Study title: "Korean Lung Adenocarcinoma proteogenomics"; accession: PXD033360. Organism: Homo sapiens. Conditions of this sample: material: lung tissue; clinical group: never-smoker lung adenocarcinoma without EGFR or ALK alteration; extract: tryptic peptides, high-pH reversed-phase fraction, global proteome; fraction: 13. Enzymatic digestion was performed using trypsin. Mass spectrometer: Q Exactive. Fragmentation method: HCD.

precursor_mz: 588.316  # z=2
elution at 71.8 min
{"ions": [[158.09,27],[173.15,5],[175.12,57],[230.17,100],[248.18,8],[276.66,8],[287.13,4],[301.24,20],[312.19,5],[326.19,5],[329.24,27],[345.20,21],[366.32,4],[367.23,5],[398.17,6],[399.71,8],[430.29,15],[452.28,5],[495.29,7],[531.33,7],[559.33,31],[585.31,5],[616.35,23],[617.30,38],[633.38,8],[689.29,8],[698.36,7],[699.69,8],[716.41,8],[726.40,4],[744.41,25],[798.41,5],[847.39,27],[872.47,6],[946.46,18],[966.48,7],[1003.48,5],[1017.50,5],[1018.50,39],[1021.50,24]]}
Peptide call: [+229.1629]-VTEGQQER - 99%
Molecular formula: C45[13C]4H83N14[15N]O18; Explained intensity: 65%; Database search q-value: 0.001; Protein match: Transcription intermediary factor 1-beta (TRIM28, Q13263); Taxon: Homo sapiens; Stretches of unproven order: none
Matched peaks:
- y1, 175.12
- y5, 617.30
- y7, 847.39
- b1, 329.24
- b2, 430.29
- b3, 559.33
- b4, 616.35
- b5, 744.41
- b6, 872.47
- y1-NH3, 158.09
- y2-NH3, 287.13
- b5-H2O, 726.40
- a1, 301.24
- a3, 531.33
- a5, 716.41
- intact tag, 230.17